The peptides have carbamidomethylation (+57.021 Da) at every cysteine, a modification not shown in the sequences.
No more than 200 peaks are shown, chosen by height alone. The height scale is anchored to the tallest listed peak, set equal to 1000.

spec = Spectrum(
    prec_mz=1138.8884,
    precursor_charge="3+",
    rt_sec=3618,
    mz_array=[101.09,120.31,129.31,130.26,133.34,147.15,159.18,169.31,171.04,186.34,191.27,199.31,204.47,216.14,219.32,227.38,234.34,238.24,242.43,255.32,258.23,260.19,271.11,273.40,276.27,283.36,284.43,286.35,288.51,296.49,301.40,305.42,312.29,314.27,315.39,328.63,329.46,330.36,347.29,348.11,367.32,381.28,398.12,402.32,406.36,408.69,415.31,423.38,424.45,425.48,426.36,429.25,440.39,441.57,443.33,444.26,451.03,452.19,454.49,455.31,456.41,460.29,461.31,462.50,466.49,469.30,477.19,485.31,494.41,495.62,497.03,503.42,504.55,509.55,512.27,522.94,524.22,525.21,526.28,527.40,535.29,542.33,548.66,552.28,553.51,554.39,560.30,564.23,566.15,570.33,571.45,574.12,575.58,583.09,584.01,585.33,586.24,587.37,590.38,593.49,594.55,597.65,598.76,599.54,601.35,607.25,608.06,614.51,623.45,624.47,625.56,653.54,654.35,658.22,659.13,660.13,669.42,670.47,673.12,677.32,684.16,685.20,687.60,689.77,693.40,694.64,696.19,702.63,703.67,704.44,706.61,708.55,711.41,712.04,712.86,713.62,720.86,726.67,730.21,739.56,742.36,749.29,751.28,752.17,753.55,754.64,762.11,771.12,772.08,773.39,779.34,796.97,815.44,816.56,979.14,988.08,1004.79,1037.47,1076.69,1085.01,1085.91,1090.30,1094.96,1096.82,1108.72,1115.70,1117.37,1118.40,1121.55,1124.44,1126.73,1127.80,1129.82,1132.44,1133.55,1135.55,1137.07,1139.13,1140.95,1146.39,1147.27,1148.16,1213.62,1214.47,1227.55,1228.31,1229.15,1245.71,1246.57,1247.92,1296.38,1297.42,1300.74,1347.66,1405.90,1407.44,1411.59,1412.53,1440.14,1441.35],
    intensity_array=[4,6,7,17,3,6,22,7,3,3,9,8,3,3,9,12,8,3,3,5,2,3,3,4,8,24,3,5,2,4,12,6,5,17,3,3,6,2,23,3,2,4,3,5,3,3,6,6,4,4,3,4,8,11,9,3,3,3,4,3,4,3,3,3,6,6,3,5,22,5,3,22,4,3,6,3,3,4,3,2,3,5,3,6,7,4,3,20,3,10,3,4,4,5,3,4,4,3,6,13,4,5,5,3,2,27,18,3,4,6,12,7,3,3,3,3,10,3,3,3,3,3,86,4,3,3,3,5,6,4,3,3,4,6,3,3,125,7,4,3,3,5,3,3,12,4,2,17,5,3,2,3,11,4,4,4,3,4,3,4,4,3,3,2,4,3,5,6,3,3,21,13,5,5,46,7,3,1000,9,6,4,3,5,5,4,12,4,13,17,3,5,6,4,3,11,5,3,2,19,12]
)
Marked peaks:
| m/z | ion |
|---|---|
| 720.86 | y14++ |
| 687.60 | y7 |
| 347.29 | b3 |
| 159.18 | imm. W |
| 494.41 | b4 |
| 503.42 | y5 |
| 1126.73 | y11 |
| 564.23 | y11++ |
| 130.26 | y1-NH3 |
| 771.12 | y15++ |
| 593.49 | b5 |
| 1245.71 | b11 |
| 1127.80 | y11 13C |
| 1405.90 | b12 |
| 669.42 | y7-H2O |
| 219.32 | b2 |
| 191.27 | a2 |
| 234.34 | y2 |
| 590.38 | y6 |
| 120.31 | imm. F |
| 147.15 | y1 |
| 504.55 | y5 13C |
| 594.55 | b5 13C |
| 670.47 | y7-H2O 13C |
| 406.36 | y4 |
Suggested sequence: AFQFVETHGEVCPANWTPESPTIKPSPTASK with an M+1 precursor
P(correct): 0.70
Next best: AFQFVETHGEVCPAN(deam)WTPESPTIKPSPTASK 0.15
Either deamidation, or the instrument picked a heavier isotope.
Neutral mass: 3413.643 Da (M+1 peak)

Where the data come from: Taxon: Mus musculus. Conditions of this sample: material: retina; genotype: RhoP23H/WT heterozygous; health: retinitis pigmentosa model (autosomal dominant). Digestion: trypsin. The fragmentation method was HCD, and the measurements were made on Orbitrap Fusion Lumos. The fragment scans are low resolution (about ±0.5 m/z).